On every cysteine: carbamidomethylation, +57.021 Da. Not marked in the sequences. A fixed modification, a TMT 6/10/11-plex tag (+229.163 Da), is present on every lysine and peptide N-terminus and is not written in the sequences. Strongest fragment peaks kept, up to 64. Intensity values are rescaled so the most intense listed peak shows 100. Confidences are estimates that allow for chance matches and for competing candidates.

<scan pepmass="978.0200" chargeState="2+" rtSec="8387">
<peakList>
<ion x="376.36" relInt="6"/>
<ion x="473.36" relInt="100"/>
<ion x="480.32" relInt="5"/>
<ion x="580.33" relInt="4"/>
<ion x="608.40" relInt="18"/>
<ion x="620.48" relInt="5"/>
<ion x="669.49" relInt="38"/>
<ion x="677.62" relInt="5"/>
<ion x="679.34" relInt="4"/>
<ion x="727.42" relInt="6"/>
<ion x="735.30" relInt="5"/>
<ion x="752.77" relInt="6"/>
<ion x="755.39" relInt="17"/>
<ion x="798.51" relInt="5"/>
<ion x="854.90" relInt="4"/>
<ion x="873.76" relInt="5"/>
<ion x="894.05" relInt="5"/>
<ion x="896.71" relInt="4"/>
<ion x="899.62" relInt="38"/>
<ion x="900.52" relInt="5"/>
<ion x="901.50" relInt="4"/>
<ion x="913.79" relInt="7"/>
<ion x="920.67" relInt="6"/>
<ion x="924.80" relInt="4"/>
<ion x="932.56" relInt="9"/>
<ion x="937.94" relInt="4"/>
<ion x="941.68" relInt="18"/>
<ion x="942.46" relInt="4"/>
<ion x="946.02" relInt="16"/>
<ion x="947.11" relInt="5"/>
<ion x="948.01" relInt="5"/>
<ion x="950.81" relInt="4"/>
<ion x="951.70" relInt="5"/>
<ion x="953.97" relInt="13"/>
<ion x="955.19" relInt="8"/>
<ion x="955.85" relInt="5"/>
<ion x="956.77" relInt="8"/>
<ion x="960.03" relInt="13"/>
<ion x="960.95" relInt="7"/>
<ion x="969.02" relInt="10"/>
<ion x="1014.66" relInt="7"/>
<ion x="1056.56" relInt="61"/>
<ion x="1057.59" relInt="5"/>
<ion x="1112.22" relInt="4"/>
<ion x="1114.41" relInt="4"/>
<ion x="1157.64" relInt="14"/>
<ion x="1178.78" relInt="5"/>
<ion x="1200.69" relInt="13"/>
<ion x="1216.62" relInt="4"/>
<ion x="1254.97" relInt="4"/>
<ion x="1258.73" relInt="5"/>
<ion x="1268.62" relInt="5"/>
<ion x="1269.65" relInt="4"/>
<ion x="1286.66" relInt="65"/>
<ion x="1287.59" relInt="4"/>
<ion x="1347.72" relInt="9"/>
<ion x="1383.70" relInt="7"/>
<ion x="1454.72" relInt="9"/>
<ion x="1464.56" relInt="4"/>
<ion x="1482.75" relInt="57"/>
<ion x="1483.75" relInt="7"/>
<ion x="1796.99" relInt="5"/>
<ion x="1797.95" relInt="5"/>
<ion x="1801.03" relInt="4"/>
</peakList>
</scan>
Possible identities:
1. SYQFWDTQ[+0.9840]PVPK: 99%
Precursor error: +0.6 ppm | Intensity explained: 72% | Bond coverage: 10 of 11 | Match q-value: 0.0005 | Source protein: Glycylpeptide N-tetradecanoyltransferase 1 (NMT1, P30419) | Taxon: Homo sapiens | Neutral mass: 1954.025 Da | Stretches of unproven order: S1-Y2
Ion assignments: 376.36 [y1] | 473.36 [y2] | 480.32 [b2] | 580.33 [a3] | 608.40 [b3] | 669.49 [y4] | 727.42 [a4] | 755.39 [b4] | 798.51 [y5] | 899.62 [y6] | 900.52 [y6 13C] | 941.68 [b5] | 969.02 [precursor-H2O 2+] | 1014.66 [y7] | 1056.56 [b6] | 1057.59 [b6 13C] | 1157.64 [b7] | 1200.69 [y8] | 1258.73 [a8] | 1268.62 [b8-H2O] | 1286.66 [b8] | 1287.59 [b8 13C] | 1347.72 [y9] | 1383.70 [b9] | 1454.72 [a10] | 1482.75 [b10] | 1483.75 [b10 13C]

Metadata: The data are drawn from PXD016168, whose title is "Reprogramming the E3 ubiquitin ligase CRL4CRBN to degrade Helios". Taxonomy: Homo sapiens. Conditions of this sample: run type: fraction series; strain: Jurkat; material: cells; health: T-cell acute lymphoblastic leukemia cell line; time: 4 hours; tmt channels: vehicle (DMSO) x3, ALV1 1 µM, ALV2 1 µM; fraction: 23. The proteins underwent trypsin digestion. The peptide ions were fragmented by CID; the mass spectrometer was Orbitrap Fusion Lumos. Fragment m/z values are accurate only to about 0.5.